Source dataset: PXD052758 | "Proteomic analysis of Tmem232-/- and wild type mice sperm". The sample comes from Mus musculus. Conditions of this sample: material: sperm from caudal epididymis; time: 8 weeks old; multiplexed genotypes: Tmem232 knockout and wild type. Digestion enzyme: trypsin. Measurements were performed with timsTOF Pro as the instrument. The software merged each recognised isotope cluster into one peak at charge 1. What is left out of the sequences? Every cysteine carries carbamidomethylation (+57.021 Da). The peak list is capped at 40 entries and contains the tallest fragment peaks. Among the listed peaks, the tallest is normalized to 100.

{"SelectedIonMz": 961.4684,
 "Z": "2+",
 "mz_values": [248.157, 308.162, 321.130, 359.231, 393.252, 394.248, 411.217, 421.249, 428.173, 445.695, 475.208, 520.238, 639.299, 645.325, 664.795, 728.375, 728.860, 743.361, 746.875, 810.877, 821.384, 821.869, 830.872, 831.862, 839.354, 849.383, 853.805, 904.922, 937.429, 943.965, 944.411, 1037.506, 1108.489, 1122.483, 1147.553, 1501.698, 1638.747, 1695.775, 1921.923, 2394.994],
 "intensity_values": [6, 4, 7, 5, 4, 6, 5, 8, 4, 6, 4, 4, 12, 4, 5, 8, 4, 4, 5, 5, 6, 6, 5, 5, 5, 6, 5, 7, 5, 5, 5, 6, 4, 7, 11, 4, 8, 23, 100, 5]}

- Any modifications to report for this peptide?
  No reportable modification.

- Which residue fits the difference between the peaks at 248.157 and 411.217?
  The peaks are 163.060 apart, matching tyrosine (Y) with residue mass 163.063.

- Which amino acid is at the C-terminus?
  The residue is lysine (K).

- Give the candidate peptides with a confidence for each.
  IIGHGSYGTVYEAYYTK (confidence 0.99)

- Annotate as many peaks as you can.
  {"y2": 248.16, "y3": 411.22, "b4": 421.25, "b12^2+": 639.30, "y5": 645.33, "b7": 728.38, "y14-H2O^2+": 810.88, "y16^2+": 904.92, "y7": 937.43, "y13": 1501.70, "y14": 1638.75, "y15": 1695.78, "parent": 1921.92}

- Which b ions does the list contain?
  b4, b7 and b12.

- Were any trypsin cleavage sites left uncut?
  None present.